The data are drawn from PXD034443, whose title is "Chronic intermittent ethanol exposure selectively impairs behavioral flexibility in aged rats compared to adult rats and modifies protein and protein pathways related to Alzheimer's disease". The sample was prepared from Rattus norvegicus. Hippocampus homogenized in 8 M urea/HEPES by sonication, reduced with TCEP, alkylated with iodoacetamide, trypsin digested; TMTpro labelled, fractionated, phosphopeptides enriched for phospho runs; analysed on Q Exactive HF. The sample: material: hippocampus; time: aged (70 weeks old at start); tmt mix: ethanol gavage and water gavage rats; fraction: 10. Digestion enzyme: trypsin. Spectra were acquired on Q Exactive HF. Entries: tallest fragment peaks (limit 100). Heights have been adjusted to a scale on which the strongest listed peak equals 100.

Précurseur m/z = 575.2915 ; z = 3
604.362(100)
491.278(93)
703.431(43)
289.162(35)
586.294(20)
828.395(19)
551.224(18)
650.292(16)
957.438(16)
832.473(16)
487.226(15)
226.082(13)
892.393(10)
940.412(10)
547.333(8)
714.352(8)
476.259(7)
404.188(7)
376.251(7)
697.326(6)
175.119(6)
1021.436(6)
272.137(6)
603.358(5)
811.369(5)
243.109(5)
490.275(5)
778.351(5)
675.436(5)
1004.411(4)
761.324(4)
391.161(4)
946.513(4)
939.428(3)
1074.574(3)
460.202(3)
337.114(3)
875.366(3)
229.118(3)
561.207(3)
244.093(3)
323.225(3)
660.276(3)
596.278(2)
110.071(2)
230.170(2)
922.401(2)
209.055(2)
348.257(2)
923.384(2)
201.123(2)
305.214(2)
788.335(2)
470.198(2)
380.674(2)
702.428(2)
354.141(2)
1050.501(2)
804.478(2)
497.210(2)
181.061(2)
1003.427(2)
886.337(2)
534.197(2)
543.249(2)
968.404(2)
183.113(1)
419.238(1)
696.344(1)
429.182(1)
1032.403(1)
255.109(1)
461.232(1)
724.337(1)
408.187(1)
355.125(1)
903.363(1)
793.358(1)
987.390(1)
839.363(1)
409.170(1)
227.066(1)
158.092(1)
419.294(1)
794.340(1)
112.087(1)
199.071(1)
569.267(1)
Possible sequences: {"[TMTpro]-ADIVENQVM[Oxidation]DNR": 0.99}
Share of listed intensity explained: 80% | Bonds covered: 11 of 11 | Order not fixed by the main ion series: none
Peak labels: 112.087 = immonium R-NH3; 158.092 = y1-NH3; 175.119 = y1; 201.123 = internal-DI-CO; 226.082 = internal-EN-H2O; 229.118 = internal-DI; 243.109 = internal-NQ; 244.093 = internal-EN; 272.137 = y2-NH3; 289.162 = y2; 305.214 = whole tag; 348.257 = a1; 376.251 = b1; 380.674 = y6-H2O++; 404.188 = y3; 487.226 = y4-CH4SO; 491.278 = b2; 534.197 = y4-NH3; 551.224 = y4; 586.294 = y5-CH4SO; 604.362 = b3; 650.292 = y5; 675.436 = a4; 703.431 = b4; 714.352 = y6-CH4SO; 761.324 = y6-NH3; 778.351 = y6; 804.478 = a5; 828.395 = y7-CH4SO; 832.473 = b5; 875.366 = y7-NH3; 892.393 = y7; 946.513 = b6; 957.438 = y8-CH4SO; 1003.427 = y8-H2O; 1004.411 = y8-NH3; 1021.436 = y8; 1074.574 = b7